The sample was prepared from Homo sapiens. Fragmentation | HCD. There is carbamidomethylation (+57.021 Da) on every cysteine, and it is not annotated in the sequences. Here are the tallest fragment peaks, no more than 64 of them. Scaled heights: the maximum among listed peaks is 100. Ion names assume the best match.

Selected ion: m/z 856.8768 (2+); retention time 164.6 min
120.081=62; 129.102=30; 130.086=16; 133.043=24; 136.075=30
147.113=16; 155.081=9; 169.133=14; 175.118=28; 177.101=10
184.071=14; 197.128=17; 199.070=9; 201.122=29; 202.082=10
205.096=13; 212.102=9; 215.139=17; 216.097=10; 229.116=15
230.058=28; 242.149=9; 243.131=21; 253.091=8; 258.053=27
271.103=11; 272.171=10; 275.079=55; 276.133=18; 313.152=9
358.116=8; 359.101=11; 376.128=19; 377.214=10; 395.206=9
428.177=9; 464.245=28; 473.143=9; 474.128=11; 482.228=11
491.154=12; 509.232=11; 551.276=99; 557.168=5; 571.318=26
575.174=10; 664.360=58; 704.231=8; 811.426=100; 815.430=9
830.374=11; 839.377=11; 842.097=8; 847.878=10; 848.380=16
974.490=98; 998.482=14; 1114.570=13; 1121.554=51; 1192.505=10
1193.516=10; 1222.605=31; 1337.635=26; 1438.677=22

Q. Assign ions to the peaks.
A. 175.118 -> y1 +R, 377.214 -> y3 +TT, 464.245 -> y4 +S, 551.276 -> y5 +S, 664.360 -> y6 +I, 811.426 -> y7 +F, 974.490 -> y8 +Y, 1121.554 -> y9 +F, 1222.605 -> y10 +T, 1337.635 -> y11 +D, 1438.677 -> y12 +T, 275.079 -> b2 +CN, 376.128 -> b3 +T, 491.154 -> b4 +D, 258.053 -> b2-NH3, 358.116 -> b3-H2O, 359.101 -> b3-NH3, 473.143 -> b4-H2O, 474.128 -> b4-NH3, 575.174 -> b5-NH3, 133.043 -> a1, 847.878 -> parent-H2O²⁺, 201.122 -> internal IS, 216.097 -> internal NT, 120.081 -> imm F, 136.075 -> imm Y, 848.380 -> parent-H2O²⁺ 13C

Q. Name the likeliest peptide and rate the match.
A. {"CNTDTFYFISSTTR": "secure"}

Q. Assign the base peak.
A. The annotation at m/z 811.426 is y7, which stands for the last 7 residues (FISSTTR), charge 1+.